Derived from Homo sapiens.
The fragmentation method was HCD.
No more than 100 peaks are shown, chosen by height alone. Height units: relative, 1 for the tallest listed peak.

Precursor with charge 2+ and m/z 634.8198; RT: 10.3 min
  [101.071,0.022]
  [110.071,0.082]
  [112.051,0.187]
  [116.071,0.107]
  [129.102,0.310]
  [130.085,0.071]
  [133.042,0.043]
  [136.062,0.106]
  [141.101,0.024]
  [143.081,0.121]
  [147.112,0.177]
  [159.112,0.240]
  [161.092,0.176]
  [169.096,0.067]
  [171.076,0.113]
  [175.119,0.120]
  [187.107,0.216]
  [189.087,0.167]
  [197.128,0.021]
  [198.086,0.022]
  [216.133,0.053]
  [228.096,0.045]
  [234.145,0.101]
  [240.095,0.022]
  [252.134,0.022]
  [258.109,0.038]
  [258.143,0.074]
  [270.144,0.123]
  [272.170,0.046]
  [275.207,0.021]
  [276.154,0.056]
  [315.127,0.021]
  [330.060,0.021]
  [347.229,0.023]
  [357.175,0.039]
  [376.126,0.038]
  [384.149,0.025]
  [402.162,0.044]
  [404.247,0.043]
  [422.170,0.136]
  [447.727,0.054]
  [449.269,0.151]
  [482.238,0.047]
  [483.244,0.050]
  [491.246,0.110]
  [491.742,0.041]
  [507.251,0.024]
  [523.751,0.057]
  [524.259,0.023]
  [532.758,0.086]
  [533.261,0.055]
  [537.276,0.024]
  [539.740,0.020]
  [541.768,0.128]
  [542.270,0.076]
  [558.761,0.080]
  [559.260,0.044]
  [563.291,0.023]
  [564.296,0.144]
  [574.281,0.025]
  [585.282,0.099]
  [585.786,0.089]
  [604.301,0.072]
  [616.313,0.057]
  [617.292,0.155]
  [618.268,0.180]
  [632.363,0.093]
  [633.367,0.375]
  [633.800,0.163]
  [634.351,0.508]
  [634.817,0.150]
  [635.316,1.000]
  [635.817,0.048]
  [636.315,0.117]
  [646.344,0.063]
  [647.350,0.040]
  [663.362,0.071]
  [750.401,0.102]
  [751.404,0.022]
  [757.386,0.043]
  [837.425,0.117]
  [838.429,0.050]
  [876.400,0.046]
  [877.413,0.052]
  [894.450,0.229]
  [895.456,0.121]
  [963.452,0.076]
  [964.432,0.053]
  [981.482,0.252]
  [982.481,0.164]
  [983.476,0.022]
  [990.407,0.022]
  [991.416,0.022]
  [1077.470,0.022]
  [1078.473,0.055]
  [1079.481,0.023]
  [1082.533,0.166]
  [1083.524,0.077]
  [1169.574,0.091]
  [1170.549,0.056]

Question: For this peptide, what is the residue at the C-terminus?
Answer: Lysine (K)

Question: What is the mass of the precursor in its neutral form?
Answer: 1267.625 Da. Working: subtract the proton mass 1.00728 from the m/z, then multiply by 2.

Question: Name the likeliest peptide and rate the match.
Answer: VSTSGSSVDSSKK [very high, 99%]

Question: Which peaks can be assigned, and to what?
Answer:
| m/z | ion |
|---|---|
| 129.102 | y1-18 |
| 981.482 | y10 |
| 159.112 | a2 |
| 894.450 | y9 |
| 187.107 | b2 |
| 147.112 | y1 |
| 161.092 | int(ST-28) |
| 189.087 | int(ST) |
| 1082.533 | y11 |
| 982.481 | y10 M+1 |
| 449.269 | y4 |
| 634.817 | parent^2+ |
| 564.296 | y5 |
| 541.768 | y11^2+ |
| 270.144 | b3-18 |
| 895.456 | y9 M+1 |
| 837.425 | y8 |
| 171.076 | int(ST-18) |
| 491.246 | y10^2+ |
| 750.401 | y7 |
| 585.282 | y12^2+ |
| 1169.574 | y12 |
| 585.786 | y12^2+ M+1 |
| 532.758 | y11-18^2+ |
| 542.270 | y11^2+ M+1 |
| 130.085 | y1-17 |
| 663.362 | y6 |
| 169.096 | b2-18 |
| 646.344 | y6-17 |
| 533.261 | y11-18^2+ M+1 |
| 447.727 | y9^2+ |
| 216.133 | int(SK) |
| 877.413 | y9-17 |
| 838.429 | y8 M+1 |
| 482.238 | y10-18^2+ |
| 647.350 | y6-17 M+1 |
| 357.175 | b4-18 |
| 751.404 | y7 M+1 |
| 983.476 | y10 M+2 |
| 275.207 | y2 |

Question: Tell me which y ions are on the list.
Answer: y1, y2, y4, y5, y6, y7, y8, y9, y10, y11 and y12.

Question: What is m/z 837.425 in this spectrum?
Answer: Ion y8 is the peak at m/z 837.425: the last 8 residues (SSVDSSKK), charge 1+.

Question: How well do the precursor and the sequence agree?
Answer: Theoretical m/z 634.8201; mass error -0.4 ppm.

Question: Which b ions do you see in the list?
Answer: b2.